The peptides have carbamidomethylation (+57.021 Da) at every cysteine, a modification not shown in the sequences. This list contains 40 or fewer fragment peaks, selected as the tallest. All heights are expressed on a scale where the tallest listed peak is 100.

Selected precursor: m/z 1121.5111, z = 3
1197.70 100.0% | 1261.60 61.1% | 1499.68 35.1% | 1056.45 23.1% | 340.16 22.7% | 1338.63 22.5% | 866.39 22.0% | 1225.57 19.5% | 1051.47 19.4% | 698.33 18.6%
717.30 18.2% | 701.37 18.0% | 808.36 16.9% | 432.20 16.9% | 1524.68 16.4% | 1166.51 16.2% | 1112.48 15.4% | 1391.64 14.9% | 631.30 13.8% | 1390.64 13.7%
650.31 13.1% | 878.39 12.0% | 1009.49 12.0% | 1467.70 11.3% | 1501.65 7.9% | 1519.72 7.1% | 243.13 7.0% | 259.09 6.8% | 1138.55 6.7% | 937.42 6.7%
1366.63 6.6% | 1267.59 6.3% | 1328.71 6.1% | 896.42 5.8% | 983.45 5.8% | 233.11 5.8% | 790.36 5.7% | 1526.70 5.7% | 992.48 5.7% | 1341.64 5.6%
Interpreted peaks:
ion	m/z
y3	432.20
y5	650.31
y7	866.39
y8	937.42
y9	1051.47
y11	1261.60
y11^2+	631.30
y12	1390.64
b9	983.45
b10	1112.48
b11	1225.57
b12	1338.63
b13	1467.70
y13-17	1501.65
y12 isotope	1391.64
Rank 1: SEETHASQIELLETSSTQEPLNASEAFCPR isolated at M+1
Confidence in the match: 60%
Alternatives: SEETHASQIELLETSSTQ[Deamidated]EPLNASEAFCPR (25%)
Either deamidation, or the instrument picked a heavier isotope.
Precursor neutral mass: 3361.511 Da (M+1 peak)

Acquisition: Sample from Homo sapiens. The enzyme used for digestion was trypsin. Which fragmentation method? HCD.